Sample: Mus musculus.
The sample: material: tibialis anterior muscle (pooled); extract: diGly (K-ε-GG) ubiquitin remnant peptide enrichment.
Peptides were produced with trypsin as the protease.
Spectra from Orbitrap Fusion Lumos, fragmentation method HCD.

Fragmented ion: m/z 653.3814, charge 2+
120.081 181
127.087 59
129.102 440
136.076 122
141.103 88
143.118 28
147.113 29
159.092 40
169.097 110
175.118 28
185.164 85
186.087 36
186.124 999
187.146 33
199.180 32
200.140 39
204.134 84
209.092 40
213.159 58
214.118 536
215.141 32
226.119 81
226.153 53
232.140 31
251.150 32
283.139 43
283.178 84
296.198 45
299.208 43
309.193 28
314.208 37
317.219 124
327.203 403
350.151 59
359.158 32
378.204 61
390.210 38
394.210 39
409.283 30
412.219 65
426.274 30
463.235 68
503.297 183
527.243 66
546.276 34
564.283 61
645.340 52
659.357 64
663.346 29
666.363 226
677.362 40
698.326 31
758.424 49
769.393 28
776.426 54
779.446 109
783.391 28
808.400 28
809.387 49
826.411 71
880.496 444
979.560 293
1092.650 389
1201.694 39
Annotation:
* 147.113 = y1 +K
* 204.134 = y2 +G
* 317.219 = y3 +L
* 503.297 = y4 +W
* 666.363 = y5 +Y
* 779.446 = y6 +I
* 880.496 = y7 +T
* 979.560 = y8 +V
* 1092.650 = y9 +L
* 214.118 = b2 +NV
* 327.203 = b3 +L
* 426.274 = b4 +V
* 129.102 = y1-H2O
* 309.193 = b3-H2O
* 186.124 = a2
* 299.208 = a3
* 185.164 = internal VL-CO
* 187.146 = internal TI-CO
* 213.159 = internal VL
* 215.141 = internal TI
* 296.198 = internal LVT-H2O
* 314.208 = internal LVT
* 350.151 = internal YW
* 378.204 = internal TIY
* 463.235 = internal IYW
* 564.283 = internal TIYW
* 136.076 = immonium Y
* 159.092 = immonium W
Peptide matches:
  NVLVTIYWLGK 99%
Modified residues: none
Formula: C64H100N14O15
Intensity explained: 73%
Backbone bonds with an ion: 9 of 10
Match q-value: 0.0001
Protein: LIM and calponin homology domains-containing protein 1 (Limch1, Q3UH68)
Protein's organism: Mus musculus
Order taken from the database: N1-V2